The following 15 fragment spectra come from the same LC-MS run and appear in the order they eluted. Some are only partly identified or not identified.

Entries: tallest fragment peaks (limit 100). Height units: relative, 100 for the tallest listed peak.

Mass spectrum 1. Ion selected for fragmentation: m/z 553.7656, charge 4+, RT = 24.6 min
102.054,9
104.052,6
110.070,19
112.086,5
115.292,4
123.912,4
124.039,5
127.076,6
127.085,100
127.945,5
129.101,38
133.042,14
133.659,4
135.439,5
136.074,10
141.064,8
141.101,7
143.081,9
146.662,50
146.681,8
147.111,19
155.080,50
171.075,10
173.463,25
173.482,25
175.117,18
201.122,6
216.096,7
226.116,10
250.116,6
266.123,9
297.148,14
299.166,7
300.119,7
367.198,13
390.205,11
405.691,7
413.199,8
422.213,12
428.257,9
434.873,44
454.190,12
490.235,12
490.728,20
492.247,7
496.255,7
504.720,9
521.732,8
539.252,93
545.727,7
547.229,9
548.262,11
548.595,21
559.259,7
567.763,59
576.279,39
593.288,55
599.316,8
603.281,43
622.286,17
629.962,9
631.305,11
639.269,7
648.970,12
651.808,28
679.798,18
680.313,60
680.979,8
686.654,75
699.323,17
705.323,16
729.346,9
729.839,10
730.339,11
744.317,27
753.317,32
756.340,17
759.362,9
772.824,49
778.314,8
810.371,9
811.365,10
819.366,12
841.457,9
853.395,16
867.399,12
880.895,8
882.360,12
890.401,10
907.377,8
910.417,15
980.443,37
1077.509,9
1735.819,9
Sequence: GPP[Oxidation]GKDGEVGPAGPP[Oxidation]GPHGSAGER (0.65)
Ions assigned: 102.05 (Imm-E), 110.07 (Imm-H), 112.09 (Imm-R-NH3), 127.09 (a2+), 143.08 (int. P[Oxidation]G-CO), 155.08 (b2+), 171.08 (int. P[Oxidation]G), 175.12 (y1+), 216.10 (int. GSA), 226.12 (int. GPA), 250.12 (b3-H2O+), 299.17 (int. P[Oxidation]GK), 405.69 (y8++), 434.87 (y14+++), 490.73 (y10++), 539.25 (y11++), 559.26 (b13-H2O++), 567.76 (y12++), 603.28 (y13++), 629.96 (y20+++), 648.97 (y21+++), 651.81 (y14++), 680.31 (y15++), 686.65 (y22+++), 810.37 (y8+), 853.40 (b9+), 867.40 (y9+), 910.42 (b10+), 980.44 (y10+), 1077.51 (y11+)

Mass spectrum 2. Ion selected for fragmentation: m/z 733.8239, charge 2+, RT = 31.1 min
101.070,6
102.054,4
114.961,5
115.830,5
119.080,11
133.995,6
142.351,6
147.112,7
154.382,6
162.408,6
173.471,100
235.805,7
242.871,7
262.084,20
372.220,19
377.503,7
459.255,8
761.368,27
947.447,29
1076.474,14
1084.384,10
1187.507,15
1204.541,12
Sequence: TC[Carbamidomethyl]QEWSSQSPQK at M+1 (0.99)
PTMs: carbamidomethylation on C2; Stretches of unproven order: T1-C2, S6-Q8, P10-Q11
Ions assigned: 101.07 (Imm-Q), 102.05 (Imm-E), 147.11 (y1+), 262.08 (b2+), 372.22 (y3+), 459.26 (y4+), 761.37 (y7+), 947.45 (y8+), 1076.47 (y9+), 1187.51 (y10-NH3+), 1204.54 (y10+)

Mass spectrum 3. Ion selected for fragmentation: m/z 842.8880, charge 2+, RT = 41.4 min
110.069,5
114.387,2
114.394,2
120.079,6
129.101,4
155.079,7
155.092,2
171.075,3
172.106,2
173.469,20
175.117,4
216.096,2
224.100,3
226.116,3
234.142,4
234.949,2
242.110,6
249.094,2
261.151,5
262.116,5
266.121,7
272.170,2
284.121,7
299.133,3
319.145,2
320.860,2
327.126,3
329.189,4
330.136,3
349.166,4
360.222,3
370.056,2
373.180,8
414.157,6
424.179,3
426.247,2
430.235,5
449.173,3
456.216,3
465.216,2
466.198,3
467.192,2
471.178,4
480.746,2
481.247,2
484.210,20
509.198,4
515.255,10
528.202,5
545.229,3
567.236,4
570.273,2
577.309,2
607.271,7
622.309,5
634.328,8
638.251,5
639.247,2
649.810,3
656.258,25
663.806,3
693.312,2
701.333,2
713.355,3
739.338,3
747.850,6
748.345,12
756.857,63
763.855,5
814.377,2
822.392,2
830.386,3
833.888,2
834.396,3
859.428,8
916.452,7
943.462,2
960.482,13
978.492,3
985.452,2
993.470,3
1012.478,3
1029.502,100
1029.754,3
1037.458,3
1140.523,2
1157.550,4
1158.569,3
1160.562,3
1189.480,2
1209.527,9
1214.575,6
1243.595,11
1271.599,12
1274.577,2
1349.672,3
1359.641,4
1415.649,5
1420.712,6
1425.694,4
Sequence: GDPGSGGQP[Oxidation]GPQGFTGPR (0.90)
PTMs: oxidation on P9; Stretches of unproven order: P11-Q12
Ions assigned: 120.08 (Imm-F), 155.08 (int. PG), 171.08 (int. P[Oxidation]G), 175.12 (y1+), 226.12 (int. PQ), 242.11 (a3+), 272.17 (y2+), 299.13 (a4+), 327.13 (b4+), 329.19 (y3+), 330.14 (int. SGGQ), 414.16 (b5+), 430.24 (y4+), 471.18 (b6+), 484.21 (int. PGSGGQ), 515.26 (y10++), 528.20 (b7+), 570.27 (y11-H2O++), 577.31 (y5+), 634.33 (y6+), 638.25 (b8-H2O+), 656.26 (b8+), 747.85 (y16-H2O++), 748.35 (y16-NH3++), 756.86 (y16++), 814.38 (y17++), 833.89 (prec-H2O++), 834.40 (prec-H2O++ isotope), 859.43 (y8+), 916.45 (y9+), 1012.48 (y10-NH3+), 1029.50 (y10+), 1140.52 (y11-NH3+), 1157.55 (y11+), 1214.58 (y12+), 1271.60 (y13+), 1415.65 (y15+)

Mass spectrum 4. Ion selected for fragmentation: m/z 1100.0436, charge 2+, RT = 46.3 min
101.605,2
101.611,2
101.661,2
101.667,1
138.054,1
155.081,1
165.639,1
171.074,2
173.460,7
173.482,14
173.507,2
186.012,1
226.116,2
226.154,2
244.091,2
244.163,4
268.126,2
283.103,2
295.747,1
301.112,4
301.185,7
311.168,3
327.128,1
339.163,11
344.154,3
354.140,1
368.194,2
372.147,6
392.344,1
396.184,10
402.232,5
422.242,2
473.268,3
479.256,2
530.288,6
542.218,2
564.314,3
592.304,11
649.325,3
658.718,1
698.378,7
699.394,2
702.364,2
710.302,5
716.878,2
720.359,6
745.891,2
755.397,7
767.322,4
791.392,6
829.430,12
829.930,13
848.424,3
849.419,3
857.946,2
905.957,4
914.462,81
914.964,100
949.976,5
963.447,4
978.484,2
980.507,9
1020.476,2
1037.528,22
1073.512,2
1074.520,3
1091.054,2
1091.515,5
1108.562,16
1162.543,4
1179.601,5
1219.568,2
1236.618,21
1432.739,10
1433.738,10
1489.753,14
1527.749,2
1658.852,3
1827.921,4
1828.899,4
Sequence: GDAGAP[Oxidation]GPAGPVGAAGPQGPAGATGPK (0.75)
Ions assigned: 155.08 (int. GP), 171.07 (int. P[Oxidation]G), 226.12 (int. PQ), 226.15 (y2-H2O+), 244.09 (b3+), 244.16 (y2+), 268.13 (int. P[Oxidation]GP), 283.10 (b4-H2O+), 301.11 (b4+), 301.19 (y3+), 311.17 (int. GPVG), 339.16 (int. AP[Oxidation]GP), 344.15 (a5+), 354.14 (b5-H2O+), 372.15 (b5+), 396.18 (int. P[Oxidation]GPAG), 402.23 (y4+), 473.27 (y5+), 479.26 (int. PAGPVG), 530.29 (y6+), 542.22 (b7+), 698.38 (y8+), 710.30 (b9+), 716.88 (y17++), 755.40 (y9+), 767.32 (b10+), 829.43 (y20++), 829.93 (y20++ isotope), 849.42 (y21-NH3++), 857.95 (y21++), 905.96 (y22-NH3++), 914.46 (y22++), 914.96 (y22++ isotope), 949.98 (y23++), 963.45 (b12+), 978.48 (y24++), 980.51 (y11+), 1020.48 (b13+), 1037.53 (y12+), 1091.52 (b14+), 1108.56 (y13+), 1162.54 (b15+), 1179.60 (y14+), 1219.57 (b16+), 1236.62 (y15+), 1432.74 (y17+), 1433.74 (y17+ isotope), 1489.75 (y18+), 1827.92 (y22+)

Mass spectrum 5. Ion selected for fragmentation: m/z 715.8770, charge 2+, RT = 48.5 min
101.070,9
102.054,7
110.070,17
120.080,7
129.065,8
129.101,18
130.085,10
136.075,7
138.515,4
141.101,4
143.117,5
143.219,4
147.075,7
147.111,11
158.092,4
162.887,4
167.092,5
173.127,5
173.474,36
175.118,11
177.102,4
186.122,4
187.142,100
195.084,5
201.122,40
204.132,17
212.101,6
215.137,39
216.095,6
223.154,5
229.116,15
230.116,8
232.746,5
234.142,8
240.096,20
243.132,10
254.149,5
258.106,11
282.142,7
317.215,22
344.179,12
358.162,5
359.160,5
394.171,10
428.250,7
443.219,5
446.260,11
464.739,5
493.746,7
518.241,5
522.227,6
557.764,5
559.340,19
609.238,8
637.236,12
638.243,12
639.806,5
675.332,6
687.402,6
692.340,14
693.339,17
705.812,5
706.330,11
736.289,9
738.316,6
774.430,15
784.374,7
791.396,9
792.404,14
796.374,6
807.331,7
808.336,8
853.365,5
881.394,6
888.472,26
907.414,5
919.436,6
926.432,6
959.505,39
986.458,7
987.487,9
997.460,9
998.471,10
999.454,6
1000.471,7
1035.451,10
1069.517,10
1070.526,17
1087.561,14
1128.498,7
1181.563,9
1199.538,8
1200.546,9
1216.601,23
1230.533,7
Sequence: TLEQANSQLELK[Carbamidomethyl] (0.20); alternatively TLEQANSQLE[Carbamidomethyl]LK (0.20)
Ions assigned for the first candidate: 101.07 (Imm-Q), 102.05 (Imm-E), 186.12 (y1-H2O+), 187.14 (a2+), 204.13 (y1+), 215.14 (b2+), 317.22 (y2+), 344.18 (b3+), 428.25 (y3-H2O+), 443.22 (int. NSQL), 446.26 (y3+), 559.34 (y4+), 687.40 (y5+), 774.43 (y6+), 888.47 (y7+), 959.51 (y8+), 1070.53 (y9-NH3+), 1087.56 (y9+), 1216.60 (y10+)

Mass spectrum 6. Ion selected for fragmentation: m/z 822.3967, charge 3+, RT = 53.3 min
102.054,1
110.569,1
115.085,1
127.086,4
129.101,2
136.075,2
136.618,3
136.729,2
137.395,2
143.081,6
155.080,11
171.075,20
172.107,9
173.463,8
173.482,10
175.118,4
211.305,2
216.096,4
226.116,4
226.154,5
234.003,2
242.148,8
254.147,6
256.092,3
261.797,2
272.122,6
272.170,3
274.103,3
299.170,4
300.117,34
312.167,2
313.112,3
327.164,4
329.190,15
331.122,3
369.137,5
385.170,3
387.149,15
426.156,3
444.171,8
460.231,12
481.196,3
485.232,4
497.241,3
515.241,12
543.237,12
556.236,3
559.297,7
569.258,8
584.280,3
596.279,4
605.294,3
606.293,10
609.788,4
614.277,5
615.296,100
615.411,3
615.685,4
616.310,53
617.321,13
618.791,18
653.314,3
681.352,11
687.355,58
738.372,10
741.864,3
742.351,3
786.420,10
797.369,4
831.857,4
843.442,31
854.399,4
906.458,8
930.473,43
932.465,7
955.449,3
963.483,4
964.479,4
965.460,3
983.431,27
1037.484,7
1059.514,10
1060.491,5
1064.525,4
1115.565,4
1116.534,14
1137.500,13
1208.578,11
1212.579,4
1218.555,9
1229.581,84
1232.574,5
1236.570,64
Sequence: GDTGPAGP[Oxidation]KGEPGVP[Oxidation]GESGVAGVMGPR (0.45); alternatively GDTGP[Oxidation]AGPKGEPGVP[Oxidation]GESGVAGVMGPR (0.30)
Ions assigned for the first candidate: 102.05 (Imm-E), 127.09 (int. GP-CO), 143.08 (int. GP[Oxidation]-CO), 155.08 (int. GP), 171.08 (int. GP[Oxidation]), 175.12 (y1+), 226.12 (int. GPA), 242.15 (int. P[Oxidation]K), 254.15 (int. PGV), 256.09 (b3-H2O+), 272.17 (y2+), 274.10 (b3+), 299.17 (int. GP[Oxidation]K), 300.12 (int. P[Oxidation]GE), 312.17 (y3-NH3+), 313.11 (b4-H2O+), 327.16 (int. TGPA), 329.19 (y3+), 331.12 (b4+), 387.15 (int. P[Oxidation]GES), 444.17 (int. P[Oxidation]GESG), 460.23 (y4+), 481.20 (b6-H2O+), 543.24 (int. P[Oxidation]GESGV), 556.24 (b7+), 559.30 (y5+), 569.26 (b13++), 606.29 (y13-H2O++), 609.79 (b14-H2O++), 615.30 (y13++), 616.31 (y6+), 618.79 (b14++), 687.36 (y7+), 741.86 (y16++), 786.42 (y8+), 797.37 (b9+), 831.86 (b19-NH3++), 843.44 (y9+), 854.40 (b10+), 930.47 (y10+), 983.43 (b11+), 1059.51 (y11+), 1116.53 (y12+), 1137.50 (b13+), 1208.58 (a14+), 1218.56 (b14-H2O+), 1229.58 (y13+), 1236.57 (b14+)

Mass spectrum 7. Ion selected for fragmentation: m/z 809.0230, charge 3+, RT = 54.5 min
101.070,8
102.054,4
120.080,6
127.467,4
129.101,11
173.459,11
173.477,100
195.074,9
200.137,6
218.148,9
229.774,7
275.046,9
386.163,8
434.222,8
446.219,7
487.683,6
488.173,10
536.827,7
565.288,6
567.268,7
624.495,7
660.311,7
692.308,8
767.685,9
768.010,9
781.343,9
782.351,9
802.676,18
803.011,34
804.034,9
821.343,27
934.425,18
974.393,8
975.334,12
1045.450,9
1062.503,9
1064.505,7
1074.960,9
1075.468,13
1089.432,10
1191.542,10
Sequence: QM[Oxidation]EDDRNSLQEQLEEESEAK at M+1 (0.90)
PTMs: oxidation on M2; Stretches of unproven order: Q1-M2, E3-L9, S17-E18, A19-K20
Ions assigned: 101.07 (a1+), 102.05 (Imm-E), 129.10 (y1-H2O+), 200.14 (y2-H2O+), 218.15 (y2+), 386.16 (int. QEQ), 434.22 (y4+), 487.68 (b8-H2O++), 488.17 (b8-NH3++), 660.31 (y11++), 692.31 (y6+), 802.68 (prec-H2O+++), 803.01 (prec-NH3+++), 821.34 (y7+), 934.43 (y8+), 975.33 (b8-NH3+), 1045.45 (y9-NH3+), 1062.50 (y9+), 1074.96 (y18++), 1075.47 (y18++ isotope), 1191.54 (y10+)

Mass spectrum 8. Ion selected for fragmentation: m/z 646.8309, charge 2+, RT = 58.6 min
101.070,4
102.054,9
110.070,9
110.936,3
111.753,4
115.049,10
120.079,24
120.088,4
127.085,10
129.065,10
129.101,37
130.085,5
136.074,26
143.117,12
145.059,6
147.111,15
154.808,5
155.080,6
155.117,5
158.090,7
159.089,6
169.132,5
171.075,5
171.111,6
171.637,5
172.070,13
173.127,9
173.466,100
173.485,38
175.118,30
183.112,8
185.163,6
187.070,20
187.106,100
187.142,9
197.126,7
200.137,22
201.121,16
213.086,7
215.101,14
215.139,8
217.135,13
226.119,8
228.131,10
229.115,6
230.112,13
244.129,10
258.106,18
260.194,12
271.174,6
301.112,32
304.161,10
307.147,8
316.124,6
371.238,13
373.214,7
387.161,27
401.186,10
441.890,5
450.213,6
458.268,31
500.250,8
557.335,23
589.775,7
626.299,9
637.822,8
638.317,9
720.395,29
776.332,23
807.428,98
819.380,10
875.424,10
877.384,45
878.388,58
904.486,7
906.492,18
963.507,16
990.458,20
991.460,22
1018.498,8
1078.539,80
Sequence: DVN[Deamidated]GVSYVSPVR (0.90)
PTMs: deamidation on N3; Stretches of unproven order: D1-V2, P10-V11
Ions assigned: 136.07 (Imm-Y), 158.09 (y1-NH3+), 175.12 (y1+), 187.11 (a2+), 215.10 (b2+), 244.13 (int. GVS), 371.24 (y3+), 458.27 (y4+), 557.34 (y5+), 637.82 (prec-H2O++), 638.32 (prec-NH3++), 720.40 (y6+), 807.43 (y7+), 906.49 (y8+), 963.51 (y9+), 1078.54 (y10+)

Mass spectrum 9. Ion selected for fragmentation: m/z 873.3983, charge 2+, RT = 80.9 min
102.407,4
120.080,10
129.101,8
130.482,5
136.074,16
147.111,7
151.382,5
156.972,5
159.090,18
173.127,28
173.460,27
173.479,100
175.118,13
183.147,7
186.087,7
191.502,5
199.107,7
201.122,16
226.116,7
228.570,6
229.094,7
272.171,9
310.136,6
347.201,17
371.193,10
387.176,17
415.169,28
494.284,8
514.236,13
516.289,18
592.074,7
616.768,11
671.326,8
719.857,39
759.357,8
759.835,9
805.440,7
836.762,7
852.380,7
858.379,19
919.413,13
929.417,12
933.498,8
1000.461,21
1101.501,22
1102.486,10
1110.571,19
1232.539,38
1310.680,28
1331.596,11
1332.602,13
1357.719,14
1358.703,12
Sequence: [Carbamyl]-ANWVMTAAHC[Carbamidomethyl]VDTAR (0.80)
Ions assigned: 159.09 (Imm-W), 175.12 (y1+), 229.09 (b2+), 347.20 (y3+), 387.18 (a3+), 415.17 (b3+), 514.24 (b4+), 616.77 (y11++), 858.38 (y7+), 929.42 (y8+), 1000.46 (y9+), 1101.50 (y10+), 1232.54 (y11+), 1331.60 (y12+), 1332.60 (y12+ isotope)

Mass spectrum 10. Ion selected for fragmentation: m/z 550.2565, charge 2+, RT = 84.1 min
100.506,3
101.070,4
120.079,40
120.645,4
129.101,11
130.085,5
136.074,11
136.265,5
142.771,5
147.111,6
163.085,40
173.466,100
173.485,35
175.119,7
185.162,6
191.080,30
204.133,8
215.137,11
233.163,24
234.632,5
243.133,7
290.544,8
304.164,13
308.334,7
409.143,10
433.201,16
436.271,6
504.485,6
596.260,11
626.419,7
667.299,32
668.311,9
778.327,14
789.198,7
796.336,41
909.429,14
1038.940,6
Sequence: [Carbamyl]-FLEAYNDGK (0.85)
PTMs: carbamylation on the N-terminus; Stretches of unproven order: N6-D7
Ions assigned: 120.08 (Imm-F), 129.10 (y1-H2O+), 130.09 (y1-NH3+), 136.07 (Imm-Y), 147.11 (y1+), 163.09 (a1+), 191.08 (b1+), 204.13 (y2+), 215.14 (int. LE-CO), 243.13 (int. LE), 304.16 (b2+), 433.20 (b3+), 596.26 (y5+), 667.30 (b5+), 778.33 (y7-H2O+), 796.34 (y7+), 909.43 (y8+)

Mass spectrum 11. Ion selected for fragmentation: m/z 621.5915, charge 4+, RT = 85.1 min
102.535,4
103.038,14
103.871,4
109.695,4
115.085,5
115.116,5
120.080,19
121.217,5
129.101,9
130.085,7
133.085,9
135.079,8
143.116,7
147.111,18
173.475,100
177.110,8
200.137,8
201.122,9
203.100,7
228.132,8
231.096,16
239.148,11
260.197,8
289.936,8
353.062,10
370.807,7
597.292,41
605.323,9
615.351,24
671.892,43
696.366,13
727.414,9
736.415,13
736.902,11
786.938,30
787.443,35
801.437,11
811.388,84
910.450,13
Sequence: VRPEDVDVTELSNEGLKDLLLK at M+1 (0.90)
PTMs: none; Stretches of unproven order: V1-D5, S12-L20
Ions assigned: 120.08 (b2-NH3++), 129.10 (y1-H2O+), 130.09 (y1-NH3+), 147.11 (y1+), 201.12 (int. VT), 203.10 (int. TE-CO), 231.10 (int. TE), 239.15 (b2-NH3+), 260.20 (y2+), 597.29 (b5+), 615.35 (y11++), 671.89 (y12++), 696.37 (b6+), 727.41 (y13-H2O++), 736.42 (y13++), 786.94 (y14++), 787.44 (y14++ isotope), 811.39 (b7+), 910.45 (b8+)

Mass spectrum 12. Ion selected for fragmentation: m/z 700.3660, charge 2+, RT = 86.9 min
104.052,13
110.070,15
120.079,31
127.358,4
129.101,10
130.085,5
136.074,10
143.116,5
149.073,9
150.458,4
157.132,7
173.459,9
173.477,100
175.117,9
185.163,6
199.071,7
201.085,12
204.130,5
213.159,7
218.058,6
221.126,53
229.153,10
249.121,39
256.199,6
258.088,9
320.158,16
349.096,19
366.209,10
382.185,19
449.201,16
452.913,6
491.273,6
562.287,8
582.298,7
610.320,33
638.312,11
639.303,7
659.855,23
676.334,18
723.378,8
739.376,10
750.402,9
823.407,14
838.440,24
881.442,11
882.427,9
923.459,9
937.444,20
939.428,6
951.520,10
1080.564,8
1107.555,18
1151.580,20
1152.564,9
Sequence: TFAEIVEPFHPI (0.99)
PTMs: none; Stretches of unproven order: T1-F2, E7-F9, P11-I12
Ions assigned: 110.07 (Imm-H), 120.08 (Imm-F), 221.13 (a2+), 229.15 (y2+), 249.12 (b2+), 320.16 (b3+), 366.21 (y3+), 382.19 (int. PFH), 449.20 (b4+), 562.29 (b5+), 739.38 (y6+), 838.44 (y7+), 951.52 (y8+), 1080.56 (y9+)

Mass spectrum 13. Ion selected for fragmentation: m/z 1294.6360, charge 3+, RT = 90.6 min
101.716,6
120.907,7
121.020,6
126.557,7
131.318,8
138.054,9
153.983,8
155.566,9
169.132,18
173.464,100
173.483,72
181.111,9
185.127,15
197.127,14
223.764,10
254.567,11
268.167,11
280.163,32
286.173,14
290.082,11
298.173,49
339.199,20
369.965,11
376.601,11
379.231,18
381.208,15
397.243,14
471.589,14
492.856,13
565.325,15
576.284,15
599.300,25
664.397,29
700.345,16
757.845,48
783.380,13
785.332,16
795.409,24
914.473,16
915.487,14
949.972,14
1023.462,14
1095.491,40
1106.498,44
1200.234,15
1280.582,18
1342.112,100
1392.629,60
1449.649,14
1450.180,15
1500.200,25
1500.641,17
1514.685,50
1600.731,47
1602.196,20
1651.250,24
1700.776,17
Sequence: LATPVTVSDTITPTC[Carbamidomethyl]LPTN[Deamidated]GDVLPHNAPC[Carbamidomethyl]YVTGWGR (0.75)
Ions assigned: 169.13 (int. PV-CO), 185.13 (b2+), 197.13 (int. PV), 268.17 (b3-H2O+), 280.16 (int. TPV-H2O), 286.17 (b3+), 298.17 (int. TPV), 397.24 (int. PVTV), 565.33 (b6-H2O+), 576.28 (y5+), 599.30 (int. PVTVSD), 664.40 (b7-H2O+), 757.85 (y13++), 1095.49 (y9+), 1106.50 (y20++), 1280.58 (y11+), 1342.11 (y24++), 1392.63 (y25++), 1514.69 (y13+), 1600.73 (y29++), 1700.78 (y31++)

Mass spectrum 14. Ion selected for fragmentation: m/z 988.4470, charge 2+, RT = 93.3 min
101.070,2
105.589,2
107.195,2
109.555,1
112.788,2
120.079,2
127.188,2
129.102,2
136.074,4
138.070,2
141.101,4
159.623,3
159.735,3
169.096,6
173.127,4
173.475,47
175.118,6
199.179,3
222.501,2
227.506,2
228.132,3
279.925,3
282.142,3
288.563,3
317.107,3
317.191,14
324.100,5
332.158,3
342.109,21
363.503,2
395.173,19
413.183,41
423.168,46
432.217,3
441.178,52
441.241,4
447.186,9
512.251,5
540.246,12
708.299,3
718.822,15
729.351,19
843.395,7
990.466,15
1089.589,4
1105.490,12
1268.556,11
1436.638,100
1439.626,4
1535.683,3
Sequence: C[Pyro-carbamidomethyl]PTVVPAYDFNPEADAAR (0.70)
Ions assigned: 120.08 (Imm-F), 136.07 (Imm-Y), 141.10 (int. PA-CO), 169.10 (int. PA), 175.12 (y1+), 317.19 (y3+), 324.10 (b3-H2O+), 332.16 (int. PAY), 342.11 (b3+), 413.18 (a4+), 423.17 (b4-H2O+), 432.22 (y4+), 441.18 (b4+), 447.19 (int. PAYD), 512.25 (a5+), 540.25 (b5+), 708.30 (int. PAYDFN), 718.82 (y13++), 729.35 (y7+), 843.40 (y8+), 990.47 (y9+), 1105.49 (y10+), 1268.56 (y11+), 1436.64 (y13+), 1535.68 (y14+)

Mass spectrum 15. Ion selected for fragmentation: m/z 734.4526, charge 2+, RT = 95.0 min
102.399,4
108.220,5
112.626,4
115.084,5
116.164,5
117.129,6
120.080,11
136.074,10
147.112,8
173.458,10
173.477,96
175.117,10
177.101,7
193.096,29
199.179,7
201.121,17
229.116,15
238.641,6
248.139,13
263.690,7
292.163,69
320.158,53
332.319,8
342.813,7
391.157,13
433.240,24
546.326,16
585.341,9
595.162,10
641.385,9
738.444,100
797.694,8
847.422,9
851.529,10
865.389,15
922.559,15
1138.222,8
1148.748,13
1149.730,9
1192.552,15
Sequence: [Carbamidomethyl]-YVILAIPPGLNLK (0.70)
Ions assigned: 136.07 (Imm-Y), 147.11 (y1+), 193.10 (a1+), 292.16 (a2+), 320.16 (b2+), 433.24 (b3+), 546.33 (b4+), 641.39 (y6+), 738.44 (y7+), 851.53 (y8+), 922.56 (y9+), 1148.75 (y11+)

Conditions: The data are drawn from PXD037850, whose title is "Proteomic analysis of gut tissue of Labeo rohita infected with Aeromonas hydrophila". Sample species: Labeo rohita. Conditions of this sample: material: intestine tissue; treatment: vehicle (PBS injection); time: 48 hours post infection. Digest: trypsin. The peptide ions were fragmented by HCD; the mass spectrometer was Orbitrap Fusion.